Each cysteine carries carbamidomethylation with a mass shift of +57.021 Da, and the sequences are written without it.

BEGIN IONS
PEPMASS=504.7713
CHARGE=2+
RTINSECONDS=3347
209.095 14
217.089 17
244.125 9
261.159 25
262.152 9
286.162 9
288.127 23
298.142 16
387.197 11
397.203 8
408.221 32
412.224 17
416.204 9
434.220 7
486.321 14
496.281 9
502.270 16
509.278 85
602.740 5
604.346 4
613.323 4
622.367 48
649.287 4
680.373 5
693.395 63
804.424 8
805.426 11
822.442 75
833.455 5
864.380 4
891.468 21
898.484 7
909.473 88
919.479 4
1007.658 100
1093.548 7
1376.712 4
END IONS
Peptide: VSEAITFNK
Estimated confidence: 99%
Modified residues: none
Molecular formula: C45H73N11O15
Precursor mass error: -0.7 ppm
Bond coverage: 7 of 8
Taxon: Xenopus laevis
Observed mass: 1007.528 Da
Order taken from the database: N8-K9
Fragment matches: 244.125 y2-NH3, 261.159 y2, 298.142 b3-H2O, 387.197 b4, 408.221 y3, 509.278 y4, 604.346 y5-H2O, 622.367 y5, 693.395 y6, 804.424 y7-H2O, 805.426 y7-NH3, 822.442 y7, 891.468 y8-H2O, 909.473 y8

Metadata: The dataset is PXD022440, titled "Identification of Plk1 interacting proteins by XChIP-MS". The specimen is from Xenopus laevis. Conditions of this sample: material: chromatin immunoprecipitate from sperm nuclei replicated in egg extract; extract: formaldehyde cross-linked chromatin immunoprecipitation, in-gel tryptic digest. The proteins were cleaved with trypsin. For these measurements the instrument was TripleTOF 4600.